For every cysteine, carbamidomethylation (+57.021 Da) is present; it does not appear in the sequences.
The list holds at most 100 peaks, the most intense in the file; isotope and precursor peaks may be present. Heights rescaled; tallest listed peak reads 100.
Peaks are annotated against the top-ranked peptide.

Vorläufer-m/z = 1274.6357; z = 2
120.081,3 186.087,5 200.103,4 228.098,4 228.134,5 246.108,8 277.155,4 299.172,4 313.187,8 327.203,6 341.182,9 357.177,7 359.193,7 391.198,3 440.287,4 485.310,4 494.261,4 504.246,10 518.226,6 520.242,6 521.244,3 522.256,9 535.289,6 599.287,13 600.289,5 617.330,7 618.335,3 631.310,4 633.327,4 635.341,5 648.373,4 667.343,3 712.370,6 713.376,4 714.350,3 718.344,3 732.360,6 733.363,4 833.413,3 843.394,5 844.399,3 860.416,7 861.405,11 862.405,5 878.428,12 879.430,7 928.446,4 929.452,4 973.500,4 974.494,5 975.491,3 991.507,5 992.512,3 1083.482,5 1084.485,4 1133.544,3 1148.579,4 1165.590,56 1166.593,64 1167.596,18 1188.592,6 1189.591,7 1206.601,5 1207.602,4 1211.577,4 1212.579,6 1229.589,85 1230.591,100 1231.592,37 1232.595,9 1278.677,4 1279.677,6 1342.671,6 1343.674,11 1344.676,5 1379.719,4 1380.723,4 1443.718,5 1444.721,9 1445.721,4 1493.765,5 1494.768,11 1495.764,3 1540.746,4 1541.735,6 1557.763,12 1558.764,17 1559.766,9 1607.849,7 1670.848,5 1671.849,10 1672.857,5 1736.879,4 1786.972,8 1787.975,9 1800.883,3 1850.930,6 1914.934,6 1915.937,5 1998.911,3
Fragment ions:
  1230.591 y11 isotope
  1229.589 y11
  1166.593 y11-CH4SO isotope
  1165.590 y11-CH4SO
  1231.592 y11 2nd isotope
  1167.596 y11-CH4SO 2nd isotope
  1558.764 y14 isotope
  599.287 y5
  1557.763 y14
  878.428 b8
  861.405 b8-NH3
  504.246 b5-H2O
  1671.849 y15 isotope
  341.182 b4-H2O
  1232.595 y11 3rd isotope
  522.256 b5
  1559.766 y14 2nd isotope
  246.108 b3
  879.430 b8 isotope
  357.177 int(LNE)
  617.330 b6-H2O
  1189.591 b11-H2O isotope
  359.193 b4
  860.416 b8-H2O
  518.226 int(PGFTD)
  732.360 b7-NH3
  1279.677 y12-CH4SO isotope
  712.370 y6
  1188.592 b11-H2O
  535.289 y5-CH4SO
  520.242 int(YLNE)
  1342.671 y12
  1541.735 y14-NH3 isotope
  600.289 y5 isotope
  1670.848 y15
  1493.765 y14-CH4SO
  974.494 b9-H2O isotope
  1672.857 y15 2nd isotope
  635.341 b6
  1443.718 y13
  1206.601 b11
  862.405 b8-NH3 isotope
  991.507 b9
  494.261 a5
  228.098 b3-H2O
  1380.723 y13-CH4SO isotope
  973.500 b9-H2O
  1278.677 y12-CH4SO
  1379.719 y13-CH4SO
  928.446 y8
  713.376 y6 isotope
  929.452 y8 isotope
  648.373 y6-CH4SO
  1211.577 y11-H2O
  733.363 b7-NH3 isotope
  1540.746 y14-NH3
  631.310 int(PGFTDI)
  1207.602 b11 isotope
  975.491 b9-H2O 2nd isotope
  618.335 b6-H2O isotope
  120.081 immonium F
  992.512 b9 isotope
  521.244 int(YLNE) isotope
  391.198 int(YLN)
Possible sequences:
1) SGTIYLNEINTIPGFTDISM[Oxidation]FAK, very strong
Mods: oxidation on M20
Formula: C115H178N26O37S
Precursor error: +0.1 ppm
Matched intensity: 79%
Bonds covered: 12 of 22
Order not fixed by the main ion series: S1-T3, N7-E8, P13-F15, T16-D17, S19-K23

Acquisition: The sample was prepared from Borreliella burgdorferi. Sample conditions: run type: fraction series; strain: B31-5A4; extract: total proteome, high pH reversed-phase fractionation; fraction: fraction 9.